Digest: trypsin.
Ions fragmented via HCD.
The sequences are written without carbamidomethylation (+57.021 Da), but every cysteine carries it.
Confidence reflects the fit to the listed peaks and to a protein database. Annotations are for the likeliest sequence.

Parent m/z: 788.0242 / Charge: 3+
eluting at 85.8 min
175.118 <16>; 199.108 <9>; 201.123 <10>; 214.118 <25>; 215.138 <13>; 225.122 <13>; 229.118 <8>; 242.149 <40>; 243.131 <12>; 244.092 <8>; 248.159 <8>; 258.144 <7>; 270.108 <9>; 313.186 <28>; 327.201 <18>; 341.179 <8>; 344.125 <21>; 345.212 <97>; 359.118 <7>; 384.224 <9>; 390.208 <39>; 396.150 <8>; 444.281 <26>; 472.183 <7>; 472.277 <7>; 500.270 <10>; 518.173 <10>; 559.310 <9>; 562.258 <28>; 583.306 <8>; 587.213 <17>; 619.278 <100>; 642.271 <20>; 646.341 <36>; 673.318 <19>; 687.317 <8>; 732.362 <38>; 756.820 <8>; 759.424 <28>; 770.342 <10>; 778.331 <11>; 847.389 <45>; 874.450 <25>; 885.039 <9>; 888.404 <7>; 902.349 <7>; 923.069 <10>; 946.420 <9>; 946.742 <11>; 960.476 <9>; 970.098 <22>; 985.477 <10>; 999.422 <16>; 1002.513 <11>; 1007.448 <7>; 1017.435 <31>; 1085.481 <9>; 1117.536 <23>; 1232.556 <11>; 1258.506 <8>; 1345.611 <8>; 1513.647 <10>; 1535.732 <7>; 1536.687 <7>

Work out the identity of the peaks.
248.159 y2 | 345.212 y3 | 444.281 y4 | 559.310 y5 | 646.341 y6 | 759.424 y7 | 874.450 y8 | 1002.513 y9 | 1117.536 y10 | 1345.611 y12 | 673.318 y12 2+ | 243.131 b2 | 500.270 b5 | 888.404 b9 | 1017.435 b10 | 327.201 y3-H2O | 985.477 y9-NH3 | 225.122 b2-H2O | 583.306 b6-H2O | 999.422 b10-H2O | 215.138 a2 | 472.277 a5 | 258.144 int. SGL | 344.125 int. PMD | 359.118 int. DQD | 472.183 int. PMDQ | 587.213 int. PMDQD

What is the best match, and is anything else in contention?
{"LESGLTN[Deamidated]GDEPMDQDLSDVPTK": 0.99}